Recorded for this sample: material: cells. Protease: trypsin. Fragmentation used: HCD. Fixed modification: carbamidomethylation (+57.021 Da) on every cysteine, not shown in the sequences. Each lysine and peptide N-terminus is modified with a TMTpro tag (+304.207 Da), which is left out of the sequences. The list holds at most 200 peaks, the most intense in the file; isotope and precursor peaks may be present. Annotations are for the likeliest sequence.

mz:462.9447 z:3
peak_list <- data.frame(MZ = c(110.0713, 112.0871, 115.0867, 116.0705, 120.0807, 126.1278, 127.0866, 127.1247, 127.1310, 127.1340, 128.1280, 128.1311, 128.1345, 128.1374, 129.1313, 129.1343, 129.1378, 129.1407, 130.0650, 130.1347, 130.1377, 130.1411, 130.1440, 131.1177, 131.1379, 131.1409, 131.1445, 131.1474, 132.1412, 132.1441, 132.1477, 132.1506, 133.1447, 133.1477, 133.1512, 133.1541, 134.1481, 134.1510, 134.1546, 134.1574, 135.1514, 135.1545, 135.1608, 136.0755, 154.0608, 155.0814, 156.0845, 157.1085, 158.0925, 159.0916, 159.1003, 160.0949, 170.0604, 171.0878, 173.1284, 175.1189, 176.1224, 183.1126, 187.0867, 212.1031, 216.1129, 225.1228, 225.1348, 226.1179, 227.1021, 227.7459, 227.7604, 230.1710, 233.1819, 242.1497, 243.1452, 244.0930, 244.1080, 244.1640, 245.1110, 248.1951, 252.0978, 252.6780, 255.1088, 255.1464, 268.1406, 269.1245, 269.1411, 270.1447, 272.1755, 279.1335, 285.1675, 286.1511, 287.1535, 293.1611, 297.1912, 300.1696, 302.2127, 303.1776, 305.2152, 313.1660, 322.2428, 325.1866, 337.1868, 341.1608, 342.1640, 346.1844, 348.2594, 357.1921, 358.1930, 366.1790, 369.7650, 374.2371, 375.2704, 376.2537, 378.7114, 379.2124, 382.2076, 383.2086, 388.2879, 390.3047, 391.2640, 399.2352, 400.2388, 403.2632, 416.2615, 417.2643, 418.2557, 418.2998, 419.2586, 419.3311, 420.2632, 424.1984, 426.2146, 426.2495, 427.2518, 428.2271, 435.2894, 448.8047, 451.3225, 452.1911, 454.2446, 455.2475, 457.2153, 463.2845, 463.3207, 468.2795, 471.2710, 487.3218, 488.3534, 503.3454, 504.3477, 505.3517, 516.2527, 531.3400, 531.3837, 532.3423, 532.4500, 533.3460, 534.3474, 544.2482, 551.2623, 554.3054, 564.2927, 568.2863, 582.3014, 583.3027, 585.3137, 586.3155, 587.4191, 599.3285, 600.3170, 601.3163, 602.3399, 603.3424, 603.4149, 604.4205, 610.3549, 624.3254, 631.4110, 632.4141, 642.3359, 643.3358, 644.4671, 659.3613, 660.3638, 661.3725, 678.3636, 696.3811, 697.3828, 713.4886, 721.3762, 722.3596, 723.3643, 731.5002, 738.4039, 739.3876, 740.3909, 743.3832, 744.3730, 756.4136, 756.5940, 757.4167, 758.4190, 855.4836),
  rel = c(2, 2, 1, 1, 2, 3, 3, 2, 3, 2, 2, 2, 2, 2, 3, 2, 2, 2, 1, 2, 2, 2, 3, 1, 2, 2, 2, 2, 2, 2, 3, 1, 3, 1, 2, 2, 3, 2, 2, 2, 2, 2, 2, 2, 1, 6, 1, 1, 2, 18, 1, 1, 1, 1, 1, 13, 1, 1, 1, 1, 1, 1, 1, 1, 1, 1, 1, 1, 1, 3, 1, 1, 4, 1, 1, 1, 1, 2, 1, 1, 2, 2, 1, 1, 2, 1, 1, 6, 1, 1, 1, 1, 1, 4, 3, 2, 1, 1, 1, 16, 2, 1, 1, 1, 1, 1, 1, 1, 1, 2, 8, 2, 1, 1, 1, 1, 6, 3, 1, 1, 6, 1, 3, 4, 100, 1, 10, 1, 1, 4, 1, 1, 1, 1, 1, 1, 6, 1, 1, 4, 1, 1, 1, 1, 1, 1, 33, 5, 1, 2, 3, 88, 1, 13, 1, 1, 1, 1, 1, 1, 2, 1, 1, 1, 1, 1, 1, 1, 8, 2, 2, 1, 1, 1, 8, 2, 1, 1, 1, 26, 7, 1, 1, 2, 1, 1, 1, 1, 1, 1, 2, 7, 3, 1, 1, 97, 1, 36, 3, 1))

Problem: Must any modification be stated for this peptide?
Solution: No reportable modification.

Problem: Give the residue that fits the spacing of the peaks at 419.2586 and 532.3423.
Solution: A residue mass of 113.0841, that of leucine or isoleucine (L/I), matches the observed gap of 113.0837.

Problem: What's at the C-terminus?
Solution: The residue is arginine (R).

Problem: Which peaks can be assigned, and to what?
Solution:
- 112.0871: R-NH3 immonium
- 126.1278: reporter
- 127.0866: internal PG-CO
- 127.1247: reporter
- 127.1310: reporter
- 127.1340: reporter
- 128.1280: reporter
- 128.1311: reporter
- 128.1345: reporter
- 128.1374: reporter
- 129.1313: reporter
- 129.1343: reporter
- 129.1378: reporter
- 129.1407: reporter
- 130.1347: reporter
- 130.1377: reporter
- 130.1411: reporter
- 130.1440: reporter
- 131.1379: reporter
- 131.1409: reporter
- 131.1445: reporter
- 131.1474: reporter
- 132.1412: reporter
- 132.1441: reporter
- 132.1477: reporter
- 132.1506: reporter
- 133.1447: reporter
- 133.1477: reporter
- 133.1512: reporter
- 133.1541: reporter
- 134.1481: reporter
- 134.1510: reporter
- 134.1546: reporter
- 134.1574: reporter
- 135.1514: reporter
- 135.1545: reporter
- 135.1608: reporter
- 155.0814: internal PG
- 156.0845: internal PG iso1
- 157.1085: y1-H2O
- 158.0925: y1-NH3
- 159.0916: W immonium
- 160.0949: W immonium iso1
- 175.1189: y1
- 176.1224: y1 iso1
- 216.1129: internal GW-CO
- 242.1497: internal LQ
- 244.1080: internal GW
- 245.1110: internal GW iso1
- 272.1755: internal WL-CO
- 285.1675: y2-H2O
- 286.1511: y2-NH3
- 287.1535: y2-NH3 iso1
- 293.1611: y4-NH3++
- 300.1696: internal WL
- 303.1776: y2
- 305.2152: whole tag
- 341.1608: internal PGW
- 342.1640: internal PGW iso1
- 357.1921: internal GWL
- 358.1930: internal GWL iso1
- 378.7114: y6++
- 379.2124: y6++ iso1
- 391.2640: a1
- 399.2352: y3-NH3
- 400.2388: y3-NH3 iso1
- 416.2615: y3
- 417.2643: y3 iso1
- 419.2586: b1
- 420.2632: b1 iso1
- 428.2271: internal WLQ
- 454.2446: internal PGWL
- 455.2475: internal PGWL iso1
- 504.3477: a2
- 505.3517: a2 iso1
- 532.3423: b2
- 533.3460: b2 iso1
- 534.3474: b2 iso2
- 582.3014: internal PGWLQ
- 583.3027: internal PGWLQ iso1
- 585.3137: y4-NH3
- 586.3155: y4-NH3 iso1
- 602.3399: y4
- 603.3424: y4 iso1
- 603.4149: a3
- 604.4205: a3 iso1
- 631.4110: b3
- 632.4141: b3 iso1
- 642.3359: y5-NH3
- 643.3358: y5-NH3 iso1
- 659.3613: y5
- 660.3638: y5 iso1
- 661.3725: y5 iso2
- 739.3876: y6-NH3
- 740.3909: y6-NH3 iso1
- 756.4136: y6
- 757.4167: y6 iso1
- 758.4190: y6 iso2
- 855.4836: y7

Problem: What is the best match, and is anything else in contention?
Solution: NIVPGWLQR
Probability correct: 0.99

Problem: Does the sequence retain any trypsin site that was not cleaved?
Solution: No.

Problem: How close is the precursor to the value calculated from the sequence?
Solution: Calculated m/z 462.9441 implies an error of +1.3 ppm.